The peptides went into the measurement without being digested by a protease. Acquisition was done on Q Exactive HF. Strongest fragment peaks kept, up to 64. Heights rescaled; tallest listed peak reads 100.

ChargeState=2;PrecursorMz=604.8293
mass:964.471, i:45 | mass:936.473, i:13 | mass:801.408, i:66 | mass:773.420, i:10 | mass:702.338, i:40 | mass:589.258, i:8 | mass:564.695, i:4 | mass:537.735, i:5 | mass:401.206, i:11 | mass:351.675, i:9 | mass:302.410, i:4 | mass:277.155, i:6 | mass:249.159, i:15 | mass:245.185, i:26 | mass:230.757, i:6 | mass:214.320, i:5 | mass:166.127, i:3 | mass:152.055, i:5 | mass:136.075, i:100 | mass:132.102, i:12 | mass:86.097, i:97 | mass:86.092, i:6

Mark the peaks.
132.102 y1 +L
245.185 y2 +L
589.258 b5
702.338 b6 +I
351.675 b6^2+
801.408 b7 +V
401.206 b7^2+
964.471 b8 +Y
936.473 a8
249.159 YL-28 internal
277.155 YL internal
86.097 imm. L/I
136.075 imm. Y

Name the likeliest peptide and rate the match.
RESDTIVYLL (prob. 0.99)

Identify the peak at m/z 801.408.
The ion b7 accounts for m/z 801.408: the first 7 residues (RESDTIV), charge 1+.

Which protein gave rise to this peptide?
WD repeat-containing protein 72 (WDR72, Q3MJ13), residues 896 to 905.

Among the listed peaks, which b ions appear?
b5, b6, b7 and b8.

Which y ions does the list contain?
y1 and y2.